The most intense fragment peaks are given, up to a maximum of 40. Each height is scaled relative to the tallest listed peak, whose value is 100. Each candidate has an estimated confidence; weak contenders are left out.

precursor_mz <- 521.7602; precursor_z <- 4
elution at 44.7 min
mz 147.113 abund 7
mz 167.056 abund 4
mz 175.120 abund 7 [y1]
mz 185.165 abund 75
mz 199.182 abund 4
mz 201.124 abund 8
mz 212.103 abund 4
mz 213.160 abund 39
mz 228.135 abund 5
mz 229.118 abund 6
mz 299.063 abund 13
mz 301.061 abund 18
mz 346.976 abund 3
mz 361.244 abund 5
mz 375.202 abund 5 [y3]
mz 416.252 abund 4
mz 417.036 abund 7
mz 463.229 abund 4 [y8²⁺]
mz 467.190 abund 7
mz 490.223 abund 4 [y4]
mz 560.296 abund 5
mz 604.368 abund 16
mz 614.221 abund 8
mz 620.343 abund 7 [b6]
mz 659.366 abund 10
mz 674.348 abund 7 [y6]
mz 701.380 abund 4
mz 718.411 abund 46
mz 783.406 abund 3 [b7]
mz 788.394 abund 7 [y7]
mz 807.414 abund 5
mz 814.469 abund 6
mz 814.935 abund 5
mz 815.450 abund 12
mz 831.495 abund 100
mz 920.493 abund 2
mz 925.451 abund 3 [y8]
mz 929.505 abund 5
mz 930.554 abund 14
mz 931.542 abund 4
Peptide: KSLGYAYVNYHNLADAER (good, 90%)
Mods: none
Error: -0.3 ppm
Explained intensity: 9%
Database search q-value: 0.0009
Source protein: Polyadenylate-binding protein (PF3D7_1224300, Q8I5H4)
Organism: Plasmodium falciparum
Order taken from the database: K1-A6, V8-Y10, L13-A14, A16-E17

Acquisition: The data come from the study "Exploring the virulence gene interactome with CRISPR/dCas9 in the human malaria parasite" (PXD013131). Taxon: Plasmodium falciparum 3D7. The sample: strain: 3D7. Digestion of the proteins employed trypsin. The instrument was Q Exactive HF-X, and the fragmentation method was HCD.